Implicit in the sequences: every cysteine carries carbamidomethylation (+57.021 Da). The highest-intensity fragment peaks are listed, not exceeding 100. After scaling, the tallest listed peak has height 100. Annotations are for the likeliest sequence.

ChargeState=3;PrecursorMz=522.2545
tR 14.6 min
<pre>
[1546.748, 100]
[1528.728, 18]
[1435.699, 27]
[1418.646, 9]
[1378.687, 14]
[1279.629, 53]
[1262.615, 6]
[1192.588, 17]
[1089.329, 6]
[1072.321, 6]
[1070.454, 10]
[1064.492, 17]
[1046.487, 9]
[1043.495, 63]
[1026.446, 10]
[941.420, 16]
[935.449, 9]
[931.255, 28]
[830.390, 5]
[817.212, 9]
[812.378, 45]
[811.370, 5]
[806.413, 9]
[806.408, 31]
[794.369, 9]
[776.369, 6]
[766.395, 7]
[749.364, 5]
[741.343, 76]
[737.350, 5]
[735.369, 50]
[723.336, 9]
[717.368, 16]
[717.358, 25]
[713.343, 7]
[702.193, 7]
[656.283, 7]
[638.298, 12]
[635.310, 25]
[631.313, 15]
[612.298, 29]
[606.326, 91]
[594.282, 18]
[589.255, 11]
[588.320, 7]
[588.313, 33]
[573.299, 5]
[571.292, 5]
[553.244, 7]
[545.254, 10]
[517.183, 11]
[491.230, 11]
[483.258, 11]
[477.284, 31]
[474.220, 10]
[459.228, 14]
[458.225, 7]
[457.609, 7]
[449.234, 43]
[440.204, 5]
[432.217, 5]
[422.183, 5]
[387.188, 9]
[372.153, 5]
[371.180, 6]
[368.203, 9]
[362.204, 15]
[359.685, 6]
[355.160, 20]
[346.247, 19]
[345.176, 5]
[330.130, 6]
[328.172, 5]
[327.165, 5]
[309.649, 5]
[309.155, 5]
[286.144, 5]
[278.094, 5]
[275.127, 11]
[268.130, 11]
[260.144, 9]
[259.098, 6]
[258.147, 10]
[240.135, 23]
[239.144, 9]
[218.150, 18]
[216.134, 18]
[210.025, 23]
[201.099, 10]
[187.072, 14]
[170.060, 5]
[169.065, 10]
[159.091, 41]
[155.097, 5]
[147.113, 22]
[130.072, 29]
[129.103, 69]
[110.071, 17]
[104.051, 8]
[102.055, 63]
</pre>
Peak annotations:
- 147.113: y1
- 218.150: y2
- 346.247: y3
- 477.284: y4
- 239.144: y4++
- 606.326: y5
- 735.369: y6
- 806.408: y7
- 935.449: y8
- 1064.492: y9
- 1192.588: y10
- 1279.629: y11
- 1378.687: y12
- 1435.699: y13
- 187.072: b2
- 286.144: b3
- 830.390: b8
- 1418.646: b13
- 129.103: y1-H2O
- 588.320: y5-H2O
- 717.358: y6-H2O
- 459.228: y8-H2O++
- 1046.487: y9-H2O
- 631.313: y11-H2O++
- 268.130: b3-H2O
- 355.160: b4-H2O
- 483.258: b5-H2O
- 612.298: b6-H2O
- 741.343: b7-H2O
- 812.378: b8-H2O
- 941.420: b9-H2O
- 1070.454: b10-H2O
- 102.055: a1
- 258.147: a3
- 216.134: int. SK
- 260.144: int. MK
- 327.165: int. SKE-H2O
- 330.130: int. EEA
- 345.176: int. SKE
- 387.188: int. KEE
- 458.225: int. KEEA
- 474.220: int. SKEE
- 104.051: immonium M
Call: EGVSKEEAEEMKAK
Certainty: 0.99
Modifications: none; Chemical formula: C64H109N17O26S; Error: -2.1 ppm; Intensity explained: 54%; Bond coverage: 13 of 13; Source protein: Large ribosomal subunit protein bL12 (rplL, A0A2B3KF65); Protein's organism: Bacillus thuringiensis; Precursor neutral mass: 1563.742 Da; Stretches of unproven order: none

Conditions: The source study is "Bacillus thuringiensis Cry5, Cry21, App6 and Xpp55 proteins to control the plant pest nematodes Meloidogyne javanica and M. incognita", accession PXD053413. The sample was obtained from Bacillus thuringiensis. Proteins were subjected to digestion with trypsin. Instrument: TripleTOF 6600.